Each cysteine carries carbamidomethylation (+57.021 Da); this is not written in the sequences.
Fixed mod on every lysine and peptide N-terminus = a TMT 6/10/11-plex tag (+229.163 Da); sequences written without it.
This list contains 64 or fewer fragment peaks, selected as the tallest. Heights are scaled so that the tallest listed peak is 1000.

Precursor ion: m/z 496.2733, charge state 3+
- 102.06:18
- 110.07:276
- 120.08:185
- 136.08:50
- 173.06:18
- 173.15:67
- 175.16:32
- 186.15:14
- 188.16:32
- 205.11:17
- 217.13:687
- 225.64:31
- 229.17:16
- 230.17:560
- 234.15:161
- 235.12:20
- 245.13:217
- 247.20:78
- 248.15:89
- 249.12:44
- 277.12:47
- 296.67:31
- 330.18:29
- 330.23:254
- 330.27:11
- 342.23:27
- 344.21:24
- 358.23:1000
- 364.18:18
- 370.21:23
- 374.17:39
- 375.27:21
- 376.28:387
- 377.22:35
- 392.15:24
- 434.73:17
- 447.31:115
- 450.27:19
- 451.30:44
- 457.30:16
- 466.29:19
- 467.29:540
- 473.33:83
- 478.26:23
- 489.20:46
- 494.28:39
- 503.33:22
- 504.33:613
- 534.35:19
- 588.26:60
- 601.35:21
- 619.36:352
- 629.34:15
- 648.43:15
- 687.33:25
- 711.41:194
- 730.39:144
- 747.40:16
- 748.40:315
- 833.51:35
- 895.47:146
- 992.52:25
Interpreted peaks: 102.06 [E immonium]; 110.07 [H immonium]; 120.08 [F immonium]; 173.06 [internal-DG]; 217.13 [internal-PF-CO]; 230.17 [whole tag]; 235.12 [internal-HP]; 245.13 [internal-PF]; 248.15 [b2++]; 249.12 [internal-FE-CO]; 277.12 [internal-FE]; 296.67 [b3++]; 330.23 [a1]; 358.23 [b1]; 370.21 [b4++]; 374.17 [internal-PFE]; 376.28 [y1]; 392.15 [internal-FED]; 434.73 [b5++]; 447.31 [y2]; 467.29 [a2]; 478.26 [b2-NH3]; 489.20 [internal-PFED]; 504.33 [y3]; 601.35 [y4-H2O]; 619.36 [y4]; 730.39 [y5-H2O]; 748.40 [y5]; 895.47 [y6]; 992.52 [y7]
Candidates, best first: {"QHPFEDGAK": 0.99}
Chemical formula: C61[13C]8H105N15[15N]2O19
Monoisotopic mass: 1485.7982 Da
Mass error: -0.1 ppm
Backbone bonds with an ion: 8 of 8
Residues whose order the peaks leave open: none

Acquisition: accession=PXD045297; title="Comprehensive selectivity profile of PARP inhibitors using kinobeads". Source organism: Homo sapiens. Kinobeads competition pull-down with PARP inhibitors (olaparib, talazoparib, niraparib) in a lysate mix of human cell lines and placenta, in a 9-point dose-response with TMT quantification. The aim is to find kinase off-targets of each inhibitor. Conditions of this sample: material: lysate mix of HEK293, K-562, HepG2 cells and placenta; method: kinobeads pull-down, TMT labelled. Peptides were produced with trypsin as the protease.